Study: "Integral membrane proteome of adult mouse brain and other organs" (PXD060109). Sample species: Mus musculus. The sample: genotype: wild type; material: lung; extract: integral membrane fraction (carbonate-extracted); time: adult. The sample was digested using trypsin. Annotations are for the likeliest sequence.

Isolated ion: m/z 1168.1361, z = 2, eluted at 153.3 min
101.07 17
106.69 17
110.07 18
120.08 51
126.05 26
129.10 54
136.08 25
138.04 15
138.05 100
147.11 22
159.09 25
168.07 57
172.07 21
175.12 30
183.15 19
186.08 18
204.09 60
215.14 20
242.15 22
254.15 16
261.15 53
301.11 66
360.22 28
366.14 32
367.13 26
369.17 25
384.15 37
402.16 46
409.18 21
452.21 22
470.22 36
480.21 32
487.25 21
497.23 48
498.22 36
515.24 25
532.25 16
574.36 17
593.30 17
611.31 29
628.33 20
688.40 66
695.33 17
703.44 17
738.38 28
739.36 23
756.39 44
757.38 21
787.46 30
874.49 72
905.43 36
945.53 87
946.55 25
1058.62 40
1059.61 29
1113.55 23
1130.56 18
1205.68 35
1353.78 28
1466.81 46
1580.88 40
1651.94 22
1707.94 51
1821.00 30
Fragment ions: y1 (147.11), y2 (261.15), y3 (360.22), y5 (574.36), y6 (688.40), y7 (787.46), y8 (874.49), y9 (945.53), y10 (1058.62), y11 (1205.68), y13 (1466.81), y16 (1707.94), y17 (1821.00), b2 (172.07), b3 (301.11), b4 (402.16), b5 (515.24), b6 (628.33), b8 (756.39), y1-H2O (129.10), b4-H2O (384.15), b5-H2O (497.23), b5-NH3 (498.22), b6-NH3 (611.31), b8-H2O (738.38), b8-NH3 (739.36), b11-NH3 (1113.55), a5 (487.25), internal-TL (215.14), internal-LGA (242.15), internal-NFF (409.18), imm F (120.08)
Proposed sequence: NGETLLGAINFFIASVNTLVNK
Estimated probability: 0.99
Modified residues: none
Monoisotopic mass: 2334.2583 Da
Precursor error: -0.3 ppm
Matched intensity: 57%
Measured neutral mass: 2334.258 Da